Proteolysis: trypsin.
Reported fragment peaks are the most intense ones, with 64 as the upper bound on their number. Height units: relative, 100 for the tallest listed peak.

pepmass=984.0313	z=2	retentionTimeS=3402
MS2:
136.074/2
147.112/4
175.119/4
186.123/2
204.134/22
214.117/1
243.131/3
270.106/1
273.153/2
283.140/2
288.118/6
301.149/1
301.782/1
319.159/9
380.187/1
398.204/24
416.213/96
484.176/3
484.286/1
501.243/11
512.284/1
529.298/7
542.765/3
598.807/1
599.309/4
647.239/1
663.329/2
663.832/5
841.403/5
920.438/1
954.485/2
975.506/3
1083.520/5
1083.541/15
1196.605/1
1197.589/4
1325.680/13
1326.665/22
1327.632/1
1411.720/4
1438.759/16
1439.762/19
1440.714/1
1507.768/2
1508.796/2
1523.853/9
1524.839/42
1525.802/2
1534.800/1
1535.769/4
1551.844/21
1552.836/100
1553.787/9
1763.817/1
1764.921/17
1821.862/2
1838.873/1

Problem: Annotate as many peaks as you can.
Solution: 147.112 (y(1)) | 186.123 (y(2)-H2O) | 204.134 (y(2)) | 243.131 (int(EL)) | 270.106 (int(PN[Deamidated]G)) | 301.149 (y(3)-H2O) | 319.159 (y(3)) | 398.204 (y(4)-H2O) | 416.213 (y(4)) | 484.286 (b(4)) | 529.298 (y(5)) | 598.807 (b(10) 2+) | 663.329 (b(11) 2+) | 841.403 (b(7)) | 954.485 (b(8)) | 975.506 (precursor-NH3 2+) | 1083.541 (b(9)) | 1196.605 (b(10)) | 1325.680 (b(11)) | 1438.759 (b(12)) | 1439.762 (b(12) M+1) | 1534.800 (b(13)-NH3) | 1551.844 (b(13))

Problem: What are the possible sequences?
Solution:
1) RVVENNELELEIIPN[Deamidated]GK - 99%

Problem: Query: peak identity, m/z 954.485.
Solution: m/z 954.485 represents b(8), namely the first 8 residues (RVVENNEL), charge 1+.

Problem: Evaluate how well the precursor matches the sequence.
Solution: The calculated m/z is 984.0258, so the error is +5.6 ppm.

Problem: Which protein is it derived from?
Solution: UTP--glucose-1-phosphate uridylyltransferase (SMACR_04810, A0A8S8ZWD4), residues 350 to 366.